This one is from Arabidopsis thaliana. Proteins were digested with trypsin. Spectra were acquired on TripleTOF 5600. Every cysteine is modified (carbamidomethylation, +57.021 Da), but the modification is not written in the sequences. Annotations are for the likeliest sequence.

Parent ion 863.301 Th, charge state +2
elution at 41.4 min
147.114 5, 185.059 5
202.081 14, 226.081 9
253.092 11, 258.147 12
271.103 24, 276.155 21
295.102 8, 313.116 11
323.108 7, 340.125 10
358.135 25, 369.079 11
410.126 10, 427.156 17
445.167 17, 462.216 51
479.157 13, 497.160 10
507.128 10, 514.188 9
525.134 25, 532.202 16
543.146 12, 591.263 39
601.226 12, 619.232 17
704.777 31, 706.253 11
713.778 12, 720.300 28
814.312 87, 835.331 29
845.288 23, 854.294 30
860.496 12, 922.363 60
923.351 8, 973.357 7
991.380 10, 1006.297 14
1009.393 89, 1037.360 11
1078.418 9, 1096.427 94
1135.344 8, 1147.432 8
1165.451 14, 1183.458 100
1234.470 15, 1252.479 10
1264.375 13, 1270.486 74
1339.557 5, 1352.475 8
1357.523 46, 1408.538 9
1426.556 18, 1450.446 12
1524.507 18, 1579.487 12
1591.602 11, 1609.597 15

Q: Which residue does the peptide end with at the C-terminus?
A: K = lysine.

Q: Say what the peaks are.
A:
y1 +K	147.114
y2 +E	276.155
y4 +GE	462.216
y5 +E	591.263
y6 +E	720.300
y7 +D	835.331
y8 +S	922.363
y9 +S	1009.393
y10 +S	1096.427
y11 +S	1183.458
y12 +S	1270.486
y13 +S	1357.523
y14 +S[Phospho]	1524.507
b2 +SN	202.081
b3 +S[Phospho]	369.079
b5 +SS	543.146
b10	1006.297
b11 +E	1135.344
b12 +E	1264.375
b14 +GE	1450.446
b15 +E	1579.487
y2-H2O	258.147
y9-H2O	991.380
y10-H2O	1078.418
y11-H2O	1165.451
y12-H2O	1252.479
y14-H3PO4	1426.556
y14-H3PO4++	713.778
b2-NH3	185.059
b3-H3PO4	271.103
b4-H3PO4	358.135
b5-H3PO4	445.167
b5-H2O	525.134
b6-H3PO4	532.202
b7-H3PO4	619.232
b8-H3PO4	706.253
b11-H3PO4	1037.360
b14-H3PO4	1352.475
precursor-H3PO4++	814.312
precursor-H2O++	854.294

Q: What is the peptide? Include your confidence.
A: SNS[Phospho]SSSSSSDEEGEEK
Match confidence: 98%

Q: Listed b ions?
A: b2, b3, b5, b10, b11, b12, b14 and b15.

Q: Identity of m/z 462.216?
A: That's y4 at m/z 462.216, in other words the last 4 residues (GEEK), charge 1+.